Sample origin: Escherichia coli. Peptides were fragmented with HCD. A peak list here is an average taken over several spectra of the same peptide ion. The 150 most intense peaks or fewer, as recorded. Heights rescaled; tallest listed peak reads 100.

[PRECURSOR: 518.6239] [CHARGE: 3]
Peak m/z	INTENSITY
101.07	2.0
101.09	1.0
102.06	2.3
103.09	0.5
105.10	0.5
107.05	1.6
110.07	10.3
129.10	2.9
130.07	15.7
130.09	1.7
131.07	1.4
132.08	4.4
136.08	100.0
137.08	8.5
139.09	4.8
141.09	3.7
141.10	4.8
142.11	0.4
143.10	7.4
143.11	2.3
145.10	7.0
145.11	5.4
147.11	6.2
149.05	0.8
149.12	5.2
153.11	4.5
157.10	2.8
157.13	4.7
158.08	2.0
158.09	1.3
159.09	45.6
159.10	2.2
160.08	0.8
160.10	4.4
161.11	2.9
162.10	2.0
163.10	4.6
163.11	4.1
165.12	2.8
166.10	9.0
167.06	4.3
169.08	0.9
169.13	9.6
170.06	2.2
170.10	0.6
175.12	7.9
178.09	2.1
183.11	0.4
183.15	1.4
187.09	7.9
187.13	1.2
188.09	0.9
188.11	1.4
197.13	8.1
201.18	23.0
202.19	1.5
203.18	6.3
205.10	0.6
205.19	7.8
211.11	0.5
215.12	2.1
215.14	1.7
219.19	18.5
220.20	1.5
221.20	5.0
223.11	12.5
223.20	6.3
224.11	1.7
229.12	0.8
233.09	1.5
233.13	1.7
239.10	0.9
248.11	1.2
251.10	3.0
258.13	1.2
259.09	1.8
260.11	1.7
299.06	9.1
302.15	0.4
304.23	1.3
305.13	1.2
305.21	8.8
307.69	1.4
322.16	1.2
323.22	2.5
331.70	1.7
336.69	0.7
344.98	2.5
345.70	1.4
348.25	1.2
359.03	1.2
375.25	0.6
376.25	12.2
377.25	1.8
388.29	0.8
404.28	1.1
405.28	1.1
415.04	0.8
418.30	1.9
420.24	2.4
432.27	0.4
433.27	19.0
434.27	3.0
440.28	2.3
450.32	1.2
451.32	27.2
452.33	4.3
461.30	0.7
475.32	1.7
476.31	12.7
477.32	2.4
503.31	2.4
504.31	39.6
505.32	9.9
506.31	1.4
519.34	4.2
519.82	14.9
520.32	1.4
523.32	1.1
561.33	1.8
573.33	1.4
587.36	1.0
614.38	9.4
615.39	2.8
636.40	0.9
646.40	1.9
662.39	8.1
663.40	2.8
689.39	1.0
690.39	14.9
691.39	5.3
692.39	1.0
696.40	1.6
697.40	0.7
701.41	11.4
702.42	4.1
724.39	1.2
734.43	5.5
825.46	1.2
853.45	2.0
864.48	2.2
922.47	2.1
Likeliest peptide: [iTRAQ8plex]-AGAWYSYK[iTRAQ8plex] [very strong, 99%]
Modifications: an iTRAQ 8-plex tag on the N-terminus and an iTRAQ 8-plex tag on K8
Formula: C60[13C]14H108N16[15N]2O18
Explained intensity: 53%
Species: Escherichia coli
Residues whose order the peaks leave open: none
Peaks accounted for:
immonium Y 136.08
immonium W 159.09
b3 504.31
y1 451.32
b2 433.27
b4 690.39
a3 476.31
internal-YS-CO 223.11
b1 376.25
y3 701.41
b3 isotope 505.32
y2 614.38
whole tag 305.21
immonium Y isotope 137.08
a4 662.39
b4 isotope 691.39
immonium W isotope 160.10
y1 isotope 452.33
y3 isotope 702.42
b2 isotope 434.27
internal-YS 251.10
a4 isotope 663.40
y2 isotope 615.39
a3 isotope 477.32
y4 864.48
b6-H2O 922.47
b5 853.45
b1 isotope 377.25
internal-YS-CO isotope 224.11
internal-YS-H2O 233.09
y2++ 307.69
b3 2nd isotope 506.31
internal-AW 258.13
a5 825.46
a1 348.25
a2 405.28
b4 2nd isotope 692.39